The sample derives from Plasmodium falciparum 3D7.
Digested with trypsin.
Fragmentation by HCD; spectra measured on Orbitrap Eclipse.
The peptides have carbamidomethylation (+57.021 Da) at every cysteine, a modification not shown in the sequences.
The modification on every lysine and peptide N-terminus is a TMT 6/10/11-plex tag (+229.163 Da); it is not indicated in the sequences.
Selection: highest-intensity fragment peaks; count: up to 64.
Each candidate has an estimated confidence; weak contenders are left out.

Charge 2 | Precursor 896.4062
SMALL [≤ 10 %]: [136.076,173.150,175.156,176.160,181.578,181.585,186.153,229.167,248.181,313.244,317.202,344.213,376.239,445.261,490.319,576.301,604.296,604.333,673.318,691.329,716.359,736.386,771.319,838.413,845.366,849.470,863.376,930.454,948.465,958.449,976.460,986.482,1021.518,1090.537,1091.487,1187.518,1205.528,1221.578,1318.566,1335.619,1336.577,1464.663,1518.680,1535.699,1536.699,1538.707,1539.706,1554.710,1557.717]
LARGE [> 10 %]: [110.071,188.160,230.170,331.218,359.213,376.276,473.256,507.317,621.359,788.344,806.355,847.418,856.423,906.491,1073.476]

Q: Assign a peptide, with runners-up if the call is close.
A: ENMS(+79.97)DGLDNMK
Assignment confidence: 99%
Other possibilities: none found

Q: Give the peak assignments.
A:
intact tag: 230.170
a1: 331.218
b1: 359.213
y1: 376.276
a2: 445.261
b2: 473.256
y2: 507.317
a3: 576.301
b3: 604.296
y3-NH3: 604.333
y3: 621.359
b4-H3PO4: 673.318
y4: 736.386
b5-H3PO4: 788.344
b6-H3PO4: 845.366
prec-H3PO4++: 847.418
y5: 849.470
y6: 906.491
b7-H3PO4: 958.449
y7: 1021.518
b8-H3PO4: 1073.476
y8-H3PO4: 1090.537
b9-H3PO4: 1187.518
y9-H3PO4: 1221.578
b10-H3PO4: 1318.566
y10-H3PO4: 1335.619

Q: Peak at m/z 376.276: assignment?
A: m/z 376.276 is assigned as y1, that is, the last residue (K), charge 1+.